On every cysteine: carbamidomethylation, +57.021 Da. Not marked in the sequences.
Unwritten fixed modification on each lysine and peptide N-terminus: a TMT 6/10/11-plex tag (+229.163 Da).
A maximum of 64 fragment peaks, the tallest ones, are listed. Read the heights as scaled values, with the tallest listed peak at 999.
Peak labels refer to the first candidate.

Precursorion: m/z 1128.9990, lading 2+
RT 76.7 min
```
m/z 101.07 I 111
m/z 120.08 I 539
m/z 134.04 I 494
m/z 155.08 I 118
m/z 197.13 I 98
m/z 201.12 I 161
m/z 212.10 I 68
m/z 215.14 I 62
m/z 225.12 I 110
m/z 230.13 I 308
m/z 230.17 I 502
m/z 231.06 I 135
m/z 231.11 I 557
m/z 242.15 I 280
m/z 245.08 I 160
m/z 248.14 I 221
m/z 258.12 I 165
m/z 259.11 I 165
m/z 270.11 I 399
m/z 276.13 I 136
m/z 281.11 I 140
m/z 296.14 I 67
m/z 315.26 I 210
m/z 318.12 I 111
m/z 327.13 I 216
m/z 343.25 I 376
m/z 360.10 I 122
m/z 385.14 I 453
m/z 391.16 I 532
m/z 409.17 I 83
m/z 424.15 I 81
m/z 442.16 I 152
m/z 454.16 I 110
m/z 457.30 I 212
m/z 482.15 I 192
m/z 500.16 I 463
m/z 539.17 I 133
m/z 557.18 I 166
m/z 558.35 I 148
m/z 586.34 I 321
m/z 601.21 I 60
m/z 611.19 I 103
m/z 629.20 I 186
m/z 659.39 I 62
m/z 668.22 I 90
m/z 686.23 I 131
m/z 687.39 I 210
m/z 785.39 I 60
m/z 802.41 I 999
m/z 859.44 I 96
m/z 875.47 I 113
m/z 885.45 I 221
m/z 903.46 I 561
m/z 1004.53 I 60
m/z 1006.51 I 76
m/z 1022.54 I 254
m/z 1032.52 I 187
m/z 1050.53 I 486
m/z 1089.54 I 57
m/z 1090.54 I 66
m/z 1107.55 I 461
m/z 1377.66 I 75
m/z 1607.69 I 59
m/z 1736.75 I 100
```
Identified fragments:
y1	134.04
y2	281.11
y3	409.17
b1	343.25
b2	457.30
b3	586.34
b4	687.39
b5	802.41
b6	903.46
b7	1050.53
b8	1107.55
y3-H2O	391.16
b5-NH3	785.39
b6-H2O	885.45
b7-H2O	1032.52
b8-H2O	1089.54
a1	315.26
a3	558.35
a4	659.39
a6	875.47
a7	1022.54
internal GP	155.08
internal GPG	212.10
internal DD	231.06
internal IQ	242.15
internal DE	245.08
internal QF-CO	248.14
internal PGD	270.11
internal QF	276.13
internal GPGD	327.13
internal DDE	360.10
internal PGDD	385.14
internal PGDDD	500.16
internal PGDDDE	629.20
Imm-Q	101.07
Imm-F	120.08
whole tag	230.17
b8-H2O+i	1090.54
Peptide candidates: {"INETDTFGPGDDDEIQFD": "confident"}
Precursor mass error: -3.3 ppm
Bond coverage: 11 of 17
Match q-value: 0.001
Observed mass: 2255.983 Da
Specificity: one end was not made by the enzyme

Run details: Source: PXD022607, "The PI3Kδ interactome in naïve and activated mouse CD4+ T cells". The sample under study is from Mus musculus. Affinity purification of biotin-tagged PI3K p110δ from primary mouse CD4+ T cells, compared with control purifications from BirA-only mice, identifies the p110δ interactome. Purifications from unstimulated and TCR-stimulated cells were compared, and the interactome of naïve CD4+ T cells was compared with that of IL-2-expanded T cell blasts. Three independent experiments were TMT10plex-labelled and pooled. Experimental condition: material: CD4+ T cell blasts; extract: streptavidin affinity purification; mixed: p110δ-AviTag vs control pull-down, unstimulated vs TCR-stimulated. Digest: trypsin. Acquisition: HCD on Q Exactive Plus.